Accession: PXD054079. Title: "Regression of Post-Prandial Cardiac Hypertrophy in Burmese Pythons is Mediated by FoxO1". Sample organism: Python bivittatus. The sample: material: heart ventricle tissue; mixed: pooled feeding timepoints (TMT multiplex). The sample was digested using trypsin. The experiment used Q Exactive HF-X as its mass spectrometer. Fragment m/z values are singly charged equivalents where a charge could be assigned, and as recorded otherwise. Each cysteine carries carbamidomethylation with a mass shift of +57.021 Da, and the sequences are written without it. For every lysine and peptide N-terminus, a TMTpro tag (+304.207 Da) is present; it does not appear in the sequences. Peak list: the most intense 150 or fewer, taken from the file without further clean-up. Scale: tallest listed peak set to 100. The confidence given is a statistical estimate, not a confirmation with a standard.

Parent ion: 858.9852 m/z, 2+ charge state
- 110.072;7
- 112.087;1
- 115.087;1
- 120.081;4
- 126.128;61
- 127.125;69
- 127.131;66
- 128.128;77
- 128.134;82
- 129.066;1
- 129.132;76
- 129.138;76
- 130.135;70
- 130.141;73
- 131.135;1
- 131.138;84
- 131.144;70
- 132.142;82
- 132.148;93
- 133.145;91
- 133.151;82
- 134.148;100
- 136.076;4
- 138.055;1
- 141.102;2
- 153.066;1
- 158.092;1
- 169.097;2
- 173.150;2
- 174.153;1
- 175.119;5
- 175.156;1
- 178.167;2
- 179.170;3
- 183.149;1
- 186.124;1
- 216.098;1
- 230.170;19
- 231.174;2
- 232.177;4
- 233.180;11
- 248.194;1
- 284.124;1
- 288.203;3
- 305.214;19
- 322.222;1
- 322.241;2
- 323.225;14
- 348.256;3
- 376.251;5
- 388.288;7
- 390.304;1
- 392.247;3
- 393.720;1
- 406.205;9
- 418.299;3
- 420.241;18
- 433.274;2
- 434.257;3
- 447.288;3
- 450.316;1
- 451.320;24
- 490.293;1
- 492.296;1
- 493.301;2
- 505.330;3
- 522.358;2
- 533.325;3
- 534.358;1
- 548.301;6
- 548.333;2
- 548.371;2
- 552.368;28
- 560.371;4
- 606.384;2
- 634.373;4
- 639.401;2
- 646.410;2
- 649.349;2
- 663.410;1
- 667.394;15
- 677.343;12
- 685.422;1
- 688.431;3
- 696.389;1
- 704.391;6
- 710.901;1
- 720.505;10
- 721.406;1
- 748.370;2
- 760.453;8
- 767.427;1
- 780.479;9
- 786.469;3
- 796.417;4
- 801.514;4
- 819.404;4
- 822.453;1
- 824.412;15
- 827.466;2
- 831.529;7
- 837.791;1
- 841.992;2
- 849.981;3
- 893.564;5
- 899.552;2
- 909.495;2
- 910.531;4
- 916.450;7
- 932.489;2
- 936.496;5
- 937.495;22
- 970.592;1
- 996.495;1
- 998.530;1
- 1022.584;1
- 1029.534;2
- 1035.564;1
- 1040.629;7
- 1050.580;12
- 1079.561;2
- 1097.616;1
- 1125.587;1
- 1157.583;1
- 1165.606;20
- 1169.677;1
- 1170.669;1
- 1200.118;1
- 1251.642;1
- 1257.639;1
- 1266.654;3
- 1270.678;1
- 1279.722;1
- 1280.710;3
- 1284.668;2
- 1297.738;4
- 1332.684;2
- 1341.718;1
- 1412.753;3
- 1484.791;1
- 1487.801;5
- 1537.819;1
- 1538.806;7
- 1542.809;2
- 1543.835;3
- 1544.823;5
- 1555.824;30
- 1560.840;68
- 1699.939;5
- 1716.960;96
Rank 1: DQEFLIDTK (99%)
Modifications: only the fixed ones; Molecular formula: C65[13C]14H127N13[15N]4O24; Theoretical neutral mass: 1715.9591 Da; Precursor mass error: -1.9 ppm; Share of listed intensity explained: 80%; Bond coverage: 8 of 8; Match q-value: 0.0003; Source protein: Filamin-B isoform X1 (FLNB, A0A9F2NB81); Precursor neutral mass: 1715.956 Da
Matched peaks: 120.081 = immonium F, 126.128 = reporter ion, 127.125 = reporter ion, 127.131 = reporter ion, 128.128 = reporter ion, 128.134 = reporter ion, 129.132 = reporter ion, 129.138 = reporter ion, 130.135 = reporter ion, 130.141 = reporter ion, 131.135 = reporter ion, 131.138 = reporter ion, 131.144 = reporter ion, 132.142 = reporter ion, 132.148 = reporter ion, 133.145 = reporter ion, 133.151 = reporter ion, 134.148 = reporter ion, 305.214 = intact tag, 392.247 = a(1), 420.241 = b(1), 447.288 = y(5)^2+, 451.320 = y(1), 534.358 = y(2)-H2O, 548.301 = b(2), 552.368 = y(2), 649.349 = a(3), 667.394 = y(3), 677.343 = b(3), 780.479 = y(4), 796.417 = a(4), 824.412 = b(4), 849.981 = precursor-H2O^2+, 893.564 = y(5), 909.495 = a(5), 937.495 = b(5), 1022.584 = a(6), 1040.629 = y(6), 1050.580 = b(6), 1165.606 = b(7), 1169.677 = y(7), 1266.654 = b(8), 1279.722 = y(8)-H2O, 1280.710 = y(8)-NH3, 1297.738 = y(8), 1716.960 = precursor